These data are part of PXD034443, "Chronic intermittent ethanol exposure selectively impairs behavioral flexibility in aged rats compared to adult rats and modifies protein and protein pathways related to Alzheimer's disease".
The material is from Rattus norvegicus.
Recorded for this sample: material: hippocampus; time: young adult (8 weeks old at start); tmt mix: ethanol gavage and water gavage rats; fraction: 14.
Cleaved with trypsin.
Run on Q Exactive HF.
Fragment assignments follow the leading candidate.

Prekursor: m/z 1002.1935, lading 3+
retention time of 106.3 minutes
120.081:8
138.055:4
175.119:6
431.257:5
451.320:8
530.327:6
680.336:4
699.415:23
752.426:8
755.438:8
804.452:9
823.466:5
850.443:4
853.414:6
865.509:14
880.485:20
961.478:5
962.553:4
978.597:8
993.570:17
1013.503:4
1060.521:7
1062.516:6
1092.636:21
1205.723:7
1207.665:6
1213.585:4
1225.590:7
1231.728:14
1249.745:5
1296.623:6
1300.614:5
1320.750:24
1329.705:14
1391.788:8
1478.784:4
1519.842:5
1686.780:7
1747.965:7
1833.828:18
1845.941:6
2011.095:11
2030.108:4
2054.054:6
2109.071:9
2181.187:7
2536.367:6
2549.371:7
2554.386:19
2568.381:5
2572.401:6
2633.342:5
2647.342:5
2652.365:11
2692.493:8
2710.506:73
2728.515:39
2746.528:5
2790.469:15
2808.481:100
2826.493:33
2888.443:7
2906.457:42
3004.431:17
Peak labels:
m/z 175.119: y1
m/z 961.478: y9
m/z 1062.516: y10
m/z 1225.590: y11
m/z 1296.623: y12
m/z 1686.780: y16
m/z 823.466: b4
m/z 880.485: b5
m/z 993.570: b6
m/z 1092.636: b7
m/z 1205.723: b8
m/z 120.081: imm F
Candidate: (+304.21)-YNIQGLVIIGGFEAYTGGLELMEGR (fairly high, 90%)
Cleavages seen: 11 of 24
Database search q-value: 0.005
Source protein: ATP-dependent 6-phosphofructokinase, muscle type (Pfkm, P47858)
Protein positions: 488-512
Organism: Rattus norvegicus
Observed mass: 3003.559 Da
Residues the ladder does not order: Y1-Q4, G10-E13, G17-G24